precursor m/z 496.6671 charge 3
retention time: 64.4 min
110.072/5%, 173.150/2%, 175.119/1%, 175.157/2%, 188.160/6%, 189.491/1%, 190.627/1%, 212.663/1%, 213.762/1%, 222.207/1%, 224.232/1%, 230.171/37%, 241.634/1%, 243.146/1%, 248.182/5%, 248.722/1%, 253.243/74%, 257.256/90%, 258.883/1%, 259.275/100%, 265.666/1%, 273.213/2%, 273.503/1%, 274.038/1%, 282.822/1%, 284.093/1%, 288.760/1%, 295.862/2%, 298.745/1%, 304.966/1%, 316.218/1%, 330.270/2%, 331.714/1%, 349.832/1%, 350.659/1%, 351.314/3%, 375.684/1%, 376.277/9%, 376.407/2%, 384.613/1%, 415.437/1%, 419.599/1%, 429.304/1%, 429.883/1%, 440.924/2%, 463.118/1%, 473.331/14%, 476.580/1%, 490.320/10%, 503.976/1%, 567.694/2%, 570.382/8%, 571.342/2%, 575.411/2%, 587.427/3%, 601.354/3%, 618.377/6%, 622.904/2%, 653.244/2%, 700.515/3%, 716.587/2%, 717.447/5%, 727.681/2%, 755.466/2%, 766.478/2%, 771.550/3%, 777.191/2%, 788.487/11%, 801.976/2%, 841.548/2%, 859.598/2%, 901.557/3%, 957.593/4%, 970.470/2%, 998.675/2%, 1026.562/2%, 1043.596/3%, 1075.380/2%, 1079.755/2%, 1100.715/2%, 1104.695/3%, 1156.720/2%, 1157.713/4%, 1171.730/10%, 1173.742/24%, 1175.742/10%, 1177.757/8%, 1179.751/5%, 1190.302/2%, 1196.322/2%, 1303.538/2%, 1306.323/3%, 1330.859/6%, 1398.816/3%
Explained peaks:
  376.28 y1+
  490.32 y2+
  618.38 y3+
  717.45 y4+
  788.49 y5+
  901.56 y6+
  587.43 b1+
  700.52 b2+
  771.55 b3+
  998.68 b5+
  601.35 y3-NH3+
  230.17 tag ion
Call: (tmt)-K(tmt)LAVQNK(tmt)
Reliability: 90%
Molecular formula: C59[13C]12H125N14[15N]3O16 | Share of listed intensity explained: 17% | Bond coverage: 6 of 6 | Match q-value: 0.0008 | Residues whose order the peaks leave open: none

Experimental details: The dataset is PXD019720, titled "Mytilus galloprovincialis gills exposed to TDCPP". Sample species: Mytilus galloprovincialis. The sample: run type: fraction series; material: gills; mixed conditions: control, solvent control (acetone) and TDCPP 10 µg/L at 7 and 28 days; extract: high pH reversed-phase peptide fraction; fraction: fraction 8. Protein cleavage by trypsin. Instrument of acquisition: LTQ Orbitrap Elite.